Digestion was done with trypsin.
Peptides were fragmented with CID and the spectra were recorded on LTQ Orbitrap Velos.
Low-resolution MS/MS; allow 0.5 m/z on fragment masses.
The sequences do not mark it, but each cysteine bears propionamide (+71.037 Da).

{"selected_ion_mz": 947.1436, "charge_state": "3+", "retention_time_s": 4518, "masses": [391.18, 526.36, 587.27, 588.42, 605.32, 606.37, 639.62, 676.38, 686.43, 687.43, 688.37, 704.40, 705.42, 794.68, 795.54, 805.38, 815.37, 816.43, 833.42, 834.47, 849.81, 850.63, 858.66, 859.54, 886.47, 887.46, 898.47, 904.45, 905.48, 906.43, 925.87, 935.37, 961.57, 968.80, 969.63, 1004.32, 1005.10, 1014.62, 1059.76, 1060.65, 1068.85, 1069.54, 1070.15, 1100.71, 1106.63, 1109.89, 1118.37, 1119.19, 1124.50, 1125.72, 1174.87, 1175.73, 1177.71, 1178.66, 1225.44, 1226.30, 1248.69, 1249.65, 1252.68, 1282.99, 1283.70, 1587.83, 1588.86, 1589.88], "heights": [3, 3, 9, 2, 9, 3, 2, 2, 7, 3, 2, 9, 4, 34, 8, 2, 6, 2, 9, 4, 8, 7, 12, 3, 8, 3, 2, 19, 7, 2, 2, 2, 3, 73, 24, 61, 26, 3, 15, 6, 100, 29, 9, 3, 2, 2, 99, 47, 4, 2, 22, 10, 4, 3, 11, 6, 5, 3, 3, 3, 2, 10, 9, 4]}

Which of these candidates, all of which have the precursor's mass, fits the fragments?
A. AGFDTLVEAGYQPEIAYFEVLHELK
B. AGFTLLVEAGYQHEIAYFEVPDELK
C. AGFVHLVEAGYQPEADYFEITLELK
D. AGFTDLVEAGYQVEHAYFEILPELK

Select A (AGFDTLVEAGYQPEIAYFEVLHELK). Matching b and y ions: 24 for A, 14 for B, 3 for C and 18 for D.

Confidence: 0.99
Explained peaks: 391.18 is b(4), 526.36 is y(4), 587.27 is b(6)-18, 588.42 is b(6)-18+i, 605.32 is b(6), 606.37 is b(6)+i, 676.38 is a(7), 686.43 is b(7)-18, 687.43 is b(7)-18+i, 704.40 is b(7), 705.42 is b(7)+i, 794.68 is y(13)(2+), 815.37 is b(8)-18, 816.43 is b(8)-18+i, 833.42 is b(8), 834.47 is b(8)+i, 858.66 is y(14)(2+), 886.47 is b(9)-18, 887.46 is b(9)-18+i, 904.45 is b(9), 905.48 is b(9)+i, 961.57 is b(10), 968.80 is y(16)(2+), 1004.32 is y(17)(2+), 1014.62 is y(8), 1059.76 is y(18)-18(2+), 1068.85 is y(18)(2+), 1118.37 is y(19)(2+), 1124.50 is b(11), 1174.87 is y(20)(2+), 1177.71 is y(9), 1178.66 is y(9)+i, 1225.44 is y(21)(2+), 1248.69 is y(10), 1249.65 is y(10)+i, 1252.68 is b(12), 1587.83 is y(13), 1588.86 is y(13)+i